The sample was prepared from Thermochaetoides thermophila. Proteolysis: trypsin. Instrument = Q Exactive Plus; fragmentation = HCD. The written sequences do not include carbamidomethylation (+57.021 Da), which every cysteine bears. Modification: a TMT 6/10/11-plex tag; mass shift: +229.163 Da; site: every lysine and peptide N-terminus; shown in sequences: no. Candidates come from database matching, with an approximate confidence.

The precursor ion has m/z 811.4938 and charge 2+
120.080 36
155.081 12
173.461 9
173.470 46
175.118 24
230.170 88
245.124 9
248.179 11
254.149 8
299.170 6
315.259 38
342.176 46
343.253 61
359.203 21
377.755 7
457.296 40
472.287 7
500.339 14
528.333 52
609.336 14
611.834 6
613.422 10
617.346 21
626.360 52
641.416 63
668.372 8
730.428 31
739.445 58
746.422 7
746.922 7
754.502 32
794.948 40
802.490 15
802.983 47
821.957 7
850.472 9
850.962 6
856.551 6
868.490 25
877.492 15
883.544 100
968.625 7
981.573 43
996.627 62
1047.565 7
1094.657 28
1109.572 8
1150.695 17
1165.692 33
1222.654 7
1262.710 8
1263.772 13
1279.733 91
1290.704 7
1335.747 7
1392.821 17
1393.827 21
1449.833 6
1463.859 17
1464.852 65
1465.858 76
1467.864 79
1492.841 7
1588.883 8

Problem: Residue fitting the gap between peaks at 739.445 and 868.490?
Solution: The gap equals 129.045 and corresponds to glutamate (E), which has a residue mass of 129.043.

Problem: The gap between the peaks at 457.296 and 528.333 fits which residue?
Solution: Delta = 71.037; match: alanine (A) (residue mass 71.037).

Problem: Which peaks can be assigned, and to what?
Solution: internal-PG (155.081), y1+ (175.118), intact tag (230.170), y2-NH3+ (245.124), internal-NAI (299.170), a1+ (315.259), y3-NH3+ (342.176), b1+ (343.253), y3+ (359.203), b2+ (457.296), y4+ (472.287), a3+ (500.339), b3+ (528.333), y6-NH3+ (609.336), a4+ (613.422), y6+ (626.360), b4+ (641.416), y7+ (739.445), b5+ (754.502), parent-H2O++ (802.490), parent-NH3++ (802.983), y8-H2O+ (850.472), y8+ (868.490), b6+ (883.544), a7+ (968.625), y9+ (981.573), b7+ (996.627), y10+ (1094.657), b9+ (1150.695), y11+ (1165.692), y12-NH3+ (1262.710), y12+ (1279.733)

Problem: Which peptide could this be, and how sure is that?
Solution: INAIIELPGLPSR (0.99)

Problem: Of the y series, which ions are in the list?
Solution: y1, y3, y4, y6, y7, y8, y9, y10, y11 and y12.

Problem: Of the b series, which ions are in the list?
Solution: b1, b2, b3, b4, b5, b6, b7 and b9.